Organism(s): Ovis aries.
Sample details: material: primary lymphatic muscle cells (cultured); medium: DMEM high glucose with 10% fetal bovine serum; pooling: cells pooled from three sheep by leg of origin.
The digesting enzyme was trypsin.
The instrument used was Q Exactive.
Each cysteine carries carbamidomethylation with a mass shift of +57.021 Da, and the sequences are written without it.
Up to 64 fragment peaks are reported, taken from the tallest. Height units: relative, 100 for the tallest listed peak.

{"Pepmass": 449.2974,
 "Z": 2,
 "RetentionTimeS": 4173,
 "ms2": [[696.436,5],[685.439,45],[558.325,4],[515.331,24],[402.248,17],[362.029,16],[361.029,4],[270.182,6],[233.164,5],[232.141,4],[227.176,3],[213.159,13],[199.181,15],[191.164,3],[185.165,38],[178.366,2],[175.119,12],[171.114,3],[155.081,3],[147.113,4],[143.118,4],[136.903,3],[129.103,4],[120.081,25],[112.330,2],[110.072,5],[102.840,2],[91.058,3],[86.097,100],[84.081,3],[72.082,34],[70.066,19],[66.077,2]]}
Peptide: VLGILGLGR
Certainty: 99%
Molecular formula: C41H76N12O10; Monoisotopic mass: 896.5807 Da; Cleavages seen: 6 of 8; Residues whose order the peaks leave open: V1-L2, G6-L7
Peak identities: 72.082 (Imm-V); 86.097 (Imm-L/I); 143.118 (int LG-CO); 171.114 (int LG); 175.119 (y1); 185.165 (a2); 199.181 (int IL-CO); 213.159 (b2); 227.176 (int IL); 232.141 (y2); 270.182 (b3); 402.248 (y4); 515.331 (y5); 685.439 (y7)